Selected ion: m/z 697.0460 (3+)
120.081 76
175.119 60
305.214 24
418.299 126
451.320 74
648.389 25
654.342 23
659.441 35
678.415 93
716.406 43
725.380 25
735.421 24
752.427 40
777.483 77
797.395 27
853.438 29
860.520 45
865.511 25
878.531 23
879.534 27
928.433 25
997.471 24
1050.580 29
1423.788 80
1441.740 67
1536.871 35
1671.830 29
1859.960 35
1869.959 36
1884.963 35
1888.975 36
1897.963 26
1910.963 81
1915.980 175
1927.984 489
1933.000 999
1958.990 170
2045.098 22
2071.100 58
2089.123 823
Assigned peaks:
2089.123 → precursor+
418.299 → b1+
120.081 → immonium F
1441.740 → y12+
175.119 → y1+
716.406 → y6+
1671.830 → y14+
648.389 → b3+
305.214 → cleaved tag
735.421 → b4+
997.471 → y8-NH3+
Proposed sequence: [TMTpro]-LTESLNIFETIVNNR with a sodium ion in place of a proton (+21.982 Da); the site is not settled 40%
Observed mass: 2088.116 Da

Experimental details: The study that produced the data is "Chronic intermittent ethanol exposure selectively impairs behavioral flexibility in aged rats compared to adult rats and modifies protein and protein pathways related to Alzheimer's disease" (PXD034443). The origin of the sample is Rattus norvegicus. Recorded for this sample: material: hippocampus; time: young adult (8 weeks old at start); tmt mix: ethanol gavage and water gavage rats; fraction: 15. The peptides result from digestion with trypsin. The mass spectrometer used for acquisition was Q Exactive HF.